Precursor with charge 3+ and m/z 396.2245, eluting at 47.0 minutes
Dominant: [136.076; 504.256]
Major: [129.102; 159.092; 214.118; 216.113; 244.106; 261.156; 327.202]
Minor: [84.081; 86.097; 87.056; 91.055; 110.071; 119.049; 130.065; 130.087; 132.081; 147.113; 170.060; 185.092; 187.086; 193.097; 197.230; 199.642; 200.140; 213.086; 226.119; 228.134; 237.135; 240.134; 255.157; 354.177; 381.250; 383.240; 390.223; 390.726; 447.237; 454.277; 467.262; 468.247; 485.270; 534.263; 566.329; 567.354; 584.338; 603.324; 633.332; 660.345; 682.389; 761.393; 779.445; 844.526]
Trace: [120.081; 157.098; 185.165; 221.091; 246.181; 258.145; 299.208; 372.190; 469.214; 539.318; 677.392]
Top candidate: VNIVTGVGWNK 99%
PTMs: none | Intensity explained: 58% | Cleavages seen: 9 of 10 | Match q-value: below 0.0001 | From protein: Beta-glucosidase cel3A (SMACR_05638, A0A8S8ZIP8) | Protein's organism: Sordaria macrospora | Neutral mass: 1185.652 Da | Order not shown by the fragments: V1-N2
Identified fragments: {"84.081": "imm. K-NH3", "86.097": "imm. L/I", "87.056": "imm. N", "129.102": "y1-H2O", "130.087": "y1-NH3", "147.113": "y1", "157.098": "internal GV", "159.092": "imm. W", "200.140": "internal NI-CO", "214.118": "b2", "216.113": "internal GW-CO", "228.134": "internal NI", "240.134": "internal VTG-H2O", "244.106": "internal GW", "258.145": "internal VTG", "261.156": "y2", "299.208": "a3", "327.202": "b3", "390.223": "p-H2O+++", "447.237": "y3", "504.256": "y4", "566.329": "b6-H2O", "584.338": "b6", "603.324": "y5", "660.345": "y6", "761.393": "y7"}
Apparently also in the isolation window: YGWPDLAHVK (3+), giving b2 221.091, y2 246.181, y3 383.240, y4 454.277, y6 682.389, y7 779.445

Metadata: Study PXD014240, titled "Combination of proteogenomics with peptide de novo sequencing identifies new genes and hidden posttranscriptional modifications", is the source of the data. This sample is of Sordaria macrospora origin. Recorded for this sample: strain: R19027 (wild type); genotype: wild type; genome: PRJNA391581; material: mycelium; time: 7 days; medium: BMM liquid medium; method: trypsin digestion, pH 8. Proteins were proteolysed with trypsin.